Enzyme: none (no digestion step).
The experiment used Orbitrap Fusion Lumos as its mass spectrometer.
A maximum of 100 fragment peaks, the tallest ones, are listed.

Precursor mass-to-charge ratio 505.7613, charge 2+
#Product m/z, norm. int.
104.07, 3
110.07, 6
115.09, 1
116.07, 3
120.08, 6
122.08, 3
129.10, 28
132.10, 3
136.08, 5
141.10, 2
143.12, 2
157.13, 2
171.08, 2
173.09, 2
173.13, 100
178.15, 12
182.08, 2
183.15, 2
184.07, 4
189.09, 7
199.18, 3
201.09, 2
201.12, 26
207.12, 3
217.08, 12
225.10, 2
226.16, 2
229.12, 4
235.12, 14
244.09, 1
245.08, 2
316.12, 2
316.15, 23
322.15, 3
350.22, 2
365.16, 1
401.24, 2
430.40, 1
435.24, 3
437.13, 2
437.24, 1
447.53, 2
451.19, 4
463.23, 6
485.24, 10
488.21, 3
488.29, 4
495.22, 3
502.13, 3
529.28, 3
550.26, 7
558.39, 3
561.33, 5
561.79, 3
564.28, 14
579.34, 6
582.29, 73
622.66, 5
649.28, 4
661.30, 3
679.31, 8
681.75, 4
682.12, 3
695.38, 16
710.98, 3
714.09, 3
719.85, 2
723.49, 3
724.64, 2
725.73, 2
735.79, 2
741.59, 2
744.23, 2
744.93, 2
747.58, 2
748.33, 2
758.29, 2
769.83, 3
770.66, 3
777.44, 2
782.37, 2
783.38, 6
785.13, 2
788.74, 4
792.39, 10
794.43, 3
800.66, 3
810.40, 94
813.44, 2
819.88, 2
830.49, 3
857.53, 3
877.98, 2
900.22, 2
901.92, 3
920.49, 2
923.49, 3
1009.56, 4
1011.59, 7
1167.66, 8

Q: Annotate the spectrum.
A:
110.07 → imm H
132.10 → y1+
173.13 → a2+
189.09 → internal SE-CO
201.12 → b2+
207.12 → internal PH-CO
217.08 → internal SE
225.10 → internal HS
229.12 → internal LD
235.12 → internal PH
316.15 → b3+
322.15 → internal PHS
435.24 → internal LPHS
451.19 → internal PHSE
463.23 → internal DLPH
485.24 → y4+
564.28 → y5-H2O+
582.29 → y5+
695.38 → y6+
792.39 → y7-H2O+
810.40 → y7+
923.49 → y8+

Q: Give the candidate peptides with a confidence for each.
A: SLDLPHSEL
Chance of being right: 0.99

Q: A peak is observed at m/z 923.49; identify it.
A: The ion y8+ accounts for m/z 923.49: the last 8 residues (LDLPHSEL), charge 1+.